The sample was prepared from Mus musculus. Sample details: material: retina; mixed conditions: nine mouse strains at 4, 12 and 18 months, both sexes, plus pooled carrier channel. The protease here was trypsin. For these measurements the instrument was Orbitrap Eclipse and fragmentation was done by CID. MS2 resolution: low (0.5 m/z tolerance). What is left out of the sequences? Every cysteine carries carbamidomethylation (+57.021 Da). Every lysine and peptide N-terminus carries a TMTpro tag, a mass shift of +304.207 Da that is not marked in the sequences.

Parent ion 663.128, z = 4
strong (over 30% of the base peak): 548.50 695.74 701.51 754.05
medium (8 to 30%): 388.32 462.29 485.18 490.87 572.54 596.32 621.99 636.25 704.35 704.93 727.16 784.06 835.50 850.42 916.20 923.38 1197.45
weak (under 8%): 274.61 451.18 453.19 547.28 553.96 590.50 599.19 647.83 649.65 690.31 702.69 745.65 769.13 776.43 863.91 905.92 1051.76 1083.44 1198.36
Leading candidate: ELDNFCNPIVYKPK [secure]
Modifications: only the fixed ones
Elemental formula: C103[13C]21H196N22[15N]6O32S
Share of listed intensity explained: 64%
Bond coverage: 11 of 13
From protein: Heat shock 70 kDa protein 4L (Hspa4l, P48722)
Protein positions: 777-790
Assigned peaks: 451.18 (y1), 462.29 (b5 2+), 485.18 (y7 3+), 490.87 (y3 2+), 547.28 (b2), 548.50 (y2), 572.54 (y4 2+), 599.19 (b7 2+), 621.99 (y5 2+), 647.83 (b8 2+), 695.74 (b9-H2O 2+ or y12-H2O 3+), 704.35 (b9 2+), 727.16 (y7 2+), 754.05 (b10 2+), 776.43 (b4), 784.06 (y8 2+), 835.50 (b11 2+), 863.91 (y9 2+), 923.38 (b5), 1083.44 (b6), 1197.45 (b7), 1198.36 (b7 isotope)